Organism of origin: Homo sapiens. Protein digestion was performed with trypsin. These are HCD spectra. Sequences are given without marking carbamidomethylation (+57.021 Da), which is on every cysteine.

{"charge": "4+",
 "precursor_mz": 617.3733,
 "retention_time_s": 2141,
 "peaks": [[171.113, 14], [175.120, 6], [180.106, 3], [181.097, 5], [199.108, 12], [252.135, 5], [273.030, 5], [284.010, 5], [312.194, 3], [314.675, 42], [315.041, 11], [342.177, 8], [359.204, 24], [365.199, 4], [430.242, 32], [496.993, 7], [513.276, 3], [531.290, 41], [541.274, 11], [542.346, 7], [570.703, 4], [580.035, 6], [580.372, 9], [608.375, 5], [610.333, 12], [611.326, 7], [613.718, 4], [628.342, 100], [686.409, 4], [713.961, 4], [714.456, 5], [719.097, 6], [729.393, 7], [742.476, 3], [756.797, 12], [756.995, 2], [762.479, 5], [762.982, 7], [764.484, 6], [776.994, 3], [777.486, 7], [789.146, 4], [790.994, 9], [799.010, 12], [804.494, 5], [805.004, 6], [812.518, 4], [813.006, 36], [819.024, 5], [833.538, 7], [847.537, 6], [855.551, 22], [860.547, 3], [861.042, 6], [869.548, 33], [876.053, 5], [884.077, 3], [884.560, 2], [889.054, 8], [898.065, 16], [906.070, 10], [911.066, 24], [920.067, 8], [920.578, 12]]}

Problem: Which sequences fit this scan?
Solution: TPLVARKKVFRASVALTPTAPSR (99%)

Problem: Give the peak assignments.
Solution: 171.113: a2 | 175.120: y1 | 180.106: y3++ | 181.097: b2-H2O | 199.108: b2 | 312.194: b3 | 314.675: y6++ | 342.177: y3-NH3 | 359.204: y3 | 365.199: y7++ | 430.242: y4 | 513.276: y5-H2O | 531.290: y5 | 580.035: b16+++ | 580.372: b16+++ isotope | 610.333: y6-H2O | 613.718: b17+++ | 628.342: y6 | 719.097: y20+++ | 729.393: y7 | 756.797: y21+++ | 777.486: b14++ | 789.146: y22+++ | 804.494: b15-NH3++ | 813.006: b15++ | 860.547: b16-H2O++ | 861.042: b16-NH3++ | 869.548: b16++ | 911.066: b17-H2O++ | 920.067: b17++